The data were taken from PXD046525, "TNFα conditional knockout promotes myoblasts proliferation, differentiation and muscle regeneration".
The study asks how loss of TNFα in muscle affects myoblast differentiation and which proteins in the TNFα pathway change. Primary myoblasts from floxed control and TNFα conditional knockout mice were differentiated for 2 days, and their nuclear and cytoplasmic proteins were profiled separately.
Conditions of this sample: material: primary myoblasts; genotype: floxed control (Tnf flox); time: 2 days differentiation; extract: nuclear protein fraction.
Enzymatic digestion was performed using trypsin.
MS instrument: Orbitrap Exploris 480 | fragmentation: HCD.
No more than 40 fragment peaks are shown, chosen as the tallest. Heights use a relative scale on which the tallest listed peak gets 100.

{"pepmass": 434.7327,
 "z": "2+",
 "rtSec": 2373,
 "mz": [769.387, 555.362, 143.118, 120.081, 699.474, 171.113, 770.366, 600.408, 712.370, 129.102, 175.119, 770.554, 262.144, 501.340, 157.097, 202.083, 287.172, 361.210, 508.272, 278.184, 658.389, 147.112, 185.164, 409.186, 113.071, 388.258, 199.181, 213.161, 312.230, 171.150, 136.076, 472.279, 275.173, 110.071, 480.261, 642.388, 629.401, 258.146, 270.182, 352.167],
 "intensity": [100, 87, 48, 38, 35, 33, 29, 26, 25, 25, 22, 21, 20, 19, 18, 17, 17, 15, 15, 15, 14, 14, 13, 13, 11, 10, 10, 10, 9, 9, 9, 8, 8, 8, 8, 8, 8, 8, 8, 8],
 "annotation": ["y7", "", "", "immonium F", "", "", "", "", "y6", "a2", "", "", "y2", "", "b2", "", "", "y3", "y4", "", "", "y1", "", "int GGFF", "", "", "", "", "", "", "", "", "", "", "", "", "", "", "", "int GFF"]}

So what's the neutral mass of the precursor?
867.451 Da. Working: subtract the proton mass 1.00728 from the m/z, then multiply by 2.

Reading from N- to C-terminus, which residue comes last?
Lysine, written K.

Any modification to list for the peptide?
No.

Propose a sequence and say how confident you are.
  VGGFFVDK (99%)

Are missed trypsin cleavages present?
No.

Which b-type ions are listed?
b2.

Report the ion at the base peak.
At m/z 769.387: y7, corresponding to the last 7 residues (GGFFVDK), charge 1+.

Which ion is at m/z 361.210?
It is y3 at m/z 361.210: the last 3 residues (VDK), charge 1+.